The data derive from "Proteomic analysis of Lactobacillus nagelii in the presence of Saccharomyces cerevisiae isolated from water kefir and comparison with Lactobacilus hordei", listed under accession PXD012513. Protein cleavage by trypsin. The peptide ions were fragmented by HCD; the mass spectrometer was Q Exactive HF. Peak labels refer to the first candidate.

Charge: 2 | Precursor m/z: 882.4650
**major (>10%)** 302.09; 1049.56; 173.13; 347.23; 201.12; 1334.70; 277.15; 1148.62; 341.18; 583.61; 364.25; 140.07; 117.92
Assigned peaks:
- a2, 173.13
- b2, 201.12
- b4-H2O, 341.18
- y3, 347.23
- y10, 1049.56
- y11, 1148.62
- y13, 1334.70
Best candidate: TVASADAVSGTWTAVLSK, probable
Modifications: none; Molecular formula: C77H126N20O27; Bond coverage: 5 of 17; Protein match: Gram-positive cocci surface proteins LPxTG domain-containing protein (BSQ49_09340, A0A3Q8CCV9); Residues: 300-317; Species: Liquorilactobacillus hordei